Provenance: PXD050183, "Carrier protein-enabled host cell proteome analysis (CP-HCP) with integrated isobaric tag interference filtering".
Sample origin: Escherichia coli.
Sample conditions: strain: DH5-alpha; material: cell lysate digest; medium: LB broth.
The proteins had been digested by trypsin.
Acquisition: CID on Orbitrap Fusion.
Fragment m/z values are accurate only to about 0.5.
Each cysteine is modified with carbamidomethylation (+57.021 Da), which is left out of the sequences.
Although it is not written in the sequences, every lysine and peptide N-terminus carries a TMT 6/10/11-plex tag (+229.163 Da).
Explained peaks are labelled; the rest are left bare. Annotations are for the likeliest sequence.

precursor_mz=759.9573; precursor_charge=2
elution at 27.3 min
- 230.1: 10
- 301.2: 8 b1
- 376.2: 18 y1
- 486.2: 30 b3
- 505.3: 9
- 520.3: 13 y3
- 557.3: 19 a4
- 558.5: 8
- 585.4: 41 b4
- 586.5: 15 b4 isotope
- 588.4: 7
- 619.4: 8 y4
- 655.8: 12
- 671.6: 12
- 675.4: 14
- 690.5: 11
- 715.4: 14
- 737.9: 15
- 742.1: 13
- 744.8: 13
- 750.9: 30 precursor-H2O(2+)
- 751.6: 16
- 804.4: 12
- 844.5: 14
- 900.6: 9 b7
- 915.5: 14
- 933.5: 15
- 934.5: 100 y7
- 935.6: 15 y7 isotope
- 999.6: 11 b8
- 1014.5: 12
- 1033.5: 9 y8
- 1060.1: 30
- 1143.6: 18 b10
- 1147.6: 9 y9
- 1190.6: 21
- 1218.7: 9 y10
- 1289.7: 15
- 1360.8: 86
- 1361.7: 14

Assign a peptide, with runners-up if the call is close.
AANVPAFVSGK [very high, 99%]

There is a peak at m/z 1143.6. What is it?
What appears at m/z 1143.6 is b10, namely the first 10 residues (AANVPAFVSG), charge 1+.